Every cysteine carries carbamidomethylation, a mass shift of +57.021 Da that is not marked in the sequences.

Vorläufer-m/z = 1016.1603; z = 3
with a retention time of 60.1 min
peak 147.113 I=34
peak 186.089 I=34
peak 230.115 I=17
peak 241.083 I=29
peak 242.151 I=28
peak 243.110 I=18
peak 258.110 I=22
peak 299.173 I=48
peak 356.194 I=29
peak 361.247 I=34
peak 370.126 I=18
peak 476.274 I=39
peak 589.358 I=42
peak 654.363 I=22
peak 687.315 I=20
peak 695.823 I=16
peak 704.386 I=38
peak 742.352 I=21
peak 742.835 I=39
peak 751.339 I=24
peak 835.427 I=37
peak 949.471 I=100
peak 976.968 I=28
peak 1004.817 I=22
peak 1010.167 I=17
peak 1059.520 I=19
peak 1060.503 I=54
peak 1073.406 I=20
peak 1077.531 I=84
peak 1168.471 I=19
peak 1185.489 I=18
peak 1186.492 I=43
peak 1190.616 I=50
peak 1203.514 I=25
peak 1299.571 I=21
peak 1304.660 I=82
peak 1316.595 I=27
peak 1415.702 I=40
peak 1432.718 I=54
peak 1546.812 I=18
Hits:
* QEEEEDKDSILGQIQNLQNMDLDTIK (firm, 99%)
Molecular formula: C126H208N34O51S; Theoretical neutral mass: 3045.4448 Da; Explained intensity: 88%; Taxon: Homo sapiens; Residues whose order the peaks leave open: Q1-E2, E3-I10, T24-I25
Explained peaks: 147.113: y1, 361.247: y3, 476.274: y4, 589.358: y5, 704.386: y6, 835.427: y7, 949.471: y8, 1077.531: y9, 1190.616: y10, 1304.660: y11, 1432.718: y12, 258.110: b2, 1203.514: b10, 1316.595: b11, 687.315: b12²⁺, 751.339: b13²⁺, 1059.520: y9-H2O, 1060.503: y9-NH3, 1415.702: y12-NH3, 241.083: b2-NH3, 370.126: b3-NH3, 1073.406: b9-NH3, 1185.489: b10-H2O, 1186.492: b10-NH3, 1299.571: b11-NH3, 976.968: b17-NH3²⁺, 230.115: a2, 1010.167: parent-H2O³⁺, 186.089: int(GQ), 242.151: int(QI), 243.110: int(QN), 299.173: int(LGQ), 356.194: int(IQN)

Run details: Source organism: Homo sapiens. The data were collected using HCD fragmentation.